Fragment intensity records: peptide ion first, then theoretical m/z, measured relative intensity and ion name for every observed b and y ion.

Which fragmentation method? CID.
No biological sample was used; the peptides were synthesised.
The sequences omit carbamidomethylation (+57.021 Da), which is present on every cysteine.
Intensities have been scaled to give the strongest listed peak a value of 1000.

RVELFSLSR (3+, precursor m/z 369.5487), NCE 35
175.119 / 126 y_1
188.121 / 55 y_3++
193.113 / 13 b_3++
231.637 / 416 y_4++
256.177 / 141 b_2
262.151 / 483 y_2
305.171 / 222 y_5++
323.190 / 621 b_5++
361.713 / 140 y_6++
366.706 / 1 b_6++
375.235 / 231 y_3
385.219 / 284 b_3
423.248 / 113 b_7++
426.235 / 18 y_7++
462.267 / 1000 y_4
466.764 / 72 b_8++
475.769 / 21 y_8++
498.303 / 933 b_4
609.336 / 45 y_5
645.372 / 306 b_5
722.420 / 2 y_6
732.404 / 48 b_6
845.488 / 1 b_7

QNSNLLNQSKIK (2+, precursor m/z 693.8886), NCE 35
243.109 / 103 b_2
260.197 / 325 y_2
330.141 / 97 b_3
359.216 / 21 y_6++
388.292 / 178 y_3
444.184 / 35 b_4
472.300 / 78 y_8++
475.324 / 463 y_4
529.322 / 198 y_9++
557.268 / 143 b_5
564.294 / 83 b_10++
572.838 / 365 y_10++
603.382 / 427 y_5
620.836 / 393 b_11++
629.859 / 662 y_11++
670.352 / 210 b_6
717.425 / 1000 y_6
784.395 / 55 b_7
830.509 / 975 y_7
912.453 / 52 b_8
943.594 / 259 y_8
999.485 / 65 b_9
1057.636 / 204 y_9
1127.580 / 162 b_10
1144.668 / 408 y_10
1240.664 / 264 b_11
1258.711 / 78 y_11

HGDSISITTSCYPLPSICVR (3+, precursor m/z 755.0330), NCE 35
255.619 / 2 b_5++
274.155 / 8 y_4++
274.187 / 8 y_2
310.115 / 5 b_3
366.197 / 331 y_6++
397.147 / 32 b_4
406.201 / 17 b_8++
422.739 / 17 y_7++
434.218 / 179 y_3
456.725 / 26 b_9++
471.266 / 273 y_8++
500.241 / 23 b_10++
510.231 / 34 b_5
547.302 / 60 y_4
552.797 / 153 y_9++
580.256 / 55 b_11++
597.263 / 50 b_6
632.812 / 70 y_10++
634.334 / 98 y_5
661.788 / 259 b_12++
676.328 / 83 y_11++
710.314 / 347 b_13++
710.347 / 347 b_7
726.852 / 45 y_12++
731.387 / 763 y_6
766.856 / 79 b_14++
777.376 / 61 y_13++
811.394 / 48 b_8
815.383 / 18 b_15++
833.918 / 12 y_14++
844.471 / 50 y_7
858.898 / 37 b_16++
877.434 / 15 y_15++
912.442 / 65 b_9
915.441 / 152 b_17++
941.524 / 1000 y_8
977.492 / 24 y_17++
995.456 / 20 b_18++
999.474 / 49 b_10
1044.990 / 125 b_19++
1104.587 / 125 y_9
1159.505 / 145 b_11
1264.618 / 42 y_10
1322.568 / 186 b_12
1351.650 / 12 y_11
1532.705 / 113 b_14

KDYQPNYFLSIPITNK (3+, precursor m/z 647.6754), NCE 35
204.100 / 1 b_3++
238.147 / 1 y_4++
244.129 / 6 b_2
261.156 / 10 y_2
268.129 / 1 b_4++
286.674 / 43 y_5++
343.216 / 8 y_6++
362.203 / 22 y_3
373.677 / 1 b_6++
386.732 / 8 y_7++
407.193 / 15 b_3
443.274 / 36 y_8++
455.209 / 30 b_7++
475.287 / 10 y_4
516.808 / 29 y_9++
528.743 / 59 b_8++
535.251 / 110 b_4
572.340 / 1000 y_5
585.285 / 137 b_9++
598.340 / 20 y_10++
628.801 / 185 b_10++
632.304 / 11 b_5
655.361 / 2 y_11++
685.343 / 634 b_11++
685.424 / 634 y_6
703.888 / 57 y_12++
733.869 / 11 b_12++
746.347 / 29 b_6
767.917 / 4 y_13++
772.456 / 205 y_7
790.411 / 33 b_13++
840.935 / 20 b_14++
849.448 / 14 y_14++
885.540 / 71 y_8
897.957 / 18 b_15++
906.962 / 4 y_15++
909.410 / 29 b_7
1032.609 / 11 y_9
1056.479 / 33 b_8
1169.563 / 12 b_9
1195.672 / 2 y_10
1256.595 / 18 b_10
1369.679 / 16 b_11

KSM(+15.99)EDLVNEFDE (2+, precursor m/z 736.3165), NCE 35
216.134 / 3 b_2
263.087 / 218 y_2
363.170 / 17 b_3
410.156 / 209 y_3
410.199 / 209 b_7++
467.221 / 21 b_8++
492.212 / 43 b_4
531.742 / 161 b_9++
539.198 / 93 y_4
605.276 / 148 b_10++
607.239 / 92 b_5
653.241 / 690 y_5
662.790 / 555 b_11++
720.323 / 198 b_6
752.310 / 110 y_6
819.392 / 1000 b_7
865.394 / 66 y_7
933.435 / 222 b_8
980.421 / 72 y_8
1062.477 / 499 b_9
1109.463 / 16 y_9
1209.546 / 393 b_10
1256.499 / 6 y_10
1324.573 / 80 b_11
1343.531 / 17 y_11

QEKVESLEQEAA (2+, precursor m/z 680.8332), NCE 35
258.108 / 115 b_2
290.135 / 42 y_3
351.177 / 11 b_6++
386.203 / 27 b_3
407.719 / 5 b_7++
418.193 / 119 y_4
472.240 / 31 b_8++
485.272 / 76 b_4
536.269 / 147 b_9++
547.236 / 167 y_5
552.283 / 37 y_10++
600.791 / 791 b_10++
614.314 / 308 b_5
616.804 / 28 y_11++
636.309 / 1000 b_11++
660.320 / 85 y_6
701.346 / 43 b_6
747.352 / 217 y_7
814.430 / 248 b_7
876.395 / 113 y_8
943.473 / 311 b_8
975.463 / 49 y_9
1071.532 / 136 b_9
1103.558 / 62 y_10
1200.574 / 54 b_10
1232.600 / 5 y_11

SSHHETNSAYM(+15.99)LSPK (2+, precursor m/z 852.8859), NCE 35
244.166 / 19 y_2
312.130 / 65 b_3
331.198 / 119 y_3
413.212 / 16 y_7++
440.681 / 11 b_8++
444.282 / 76 y_4
449.189 / 211 b_4
476.199 / 10 b_9++
564.274 / 5 y_10++
578.232 / 267 b_5
591.317 / 81 y_5
631.249 / 83 b_11++
679.279 / 37 b_6
697.324 / 474 y_12++
731.307 / 71 b_13++
754.380 / 136 y_6
765.854 / 1000 y_13++
779.833 / 57 b_14++
793.322 / 108 b_7
809.370 / 105 y_14++
825.417 / 163 y_7
880.354 / 36 b_8
912.450 / 108 y_8
951.391 / 58 b_9
1026.492 / 144 y_9
1114.455 / 90 b_10
1127.540 / 402 y_10
1256.583 / 595 y_11
1261.490 / 118 b_11
1374.574 / 172 b_12
1393.642 / 424 y_12
1461.606 / 223 b_13

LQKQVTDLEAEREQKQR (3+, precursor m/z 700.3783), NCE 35
216.140 / 1 y_3++
242.150 / 75 b_2
249.655 / 1 b_4++
299.190 / 1 b_5++
303.178 / 4 y_2
370.245 / 19 b_3
407.227 / 1 b_7++
422.741 / 47 y_6++
431.272 / 4 y_3
487.262 / 5 y_7++
498.303 / 89 b_4
559.331 / 23 y_4
587.302 / 23 y_9++
597.372 / 32 b_5
628.330 / 3 b_11++
643.844 / 249 y_10++
701.358 / 4 y_11++
706.381 / 3 b_12++
751.882 / 247 y_12++
770.902 / 16 b_13++
801.416 / 486 y_13++
813.446 / 54 b_7
834.931 / 8 b_14++
844.475 / 15 y_6
865.445 / 711 y_14++
898.979 / 5 b_15++
926.531 / 4 b_8
929.492 / 1000 y_15++
963.008 / 19 b_16++
973.517 / 2 y_7
993.522 / 21 y_16++
1044.554 / 7 y_8
1055.573 / 12 b_9
1126.610 / 1 b_10
1173.597 / 1 y_9
1255.653 / 5 b_11
1286.681 / 9 y_10
1401.708 / 1 y_11
1411.754 / 1 b_12
1502.756 / 1 y_12
1540.797 / 1 b_13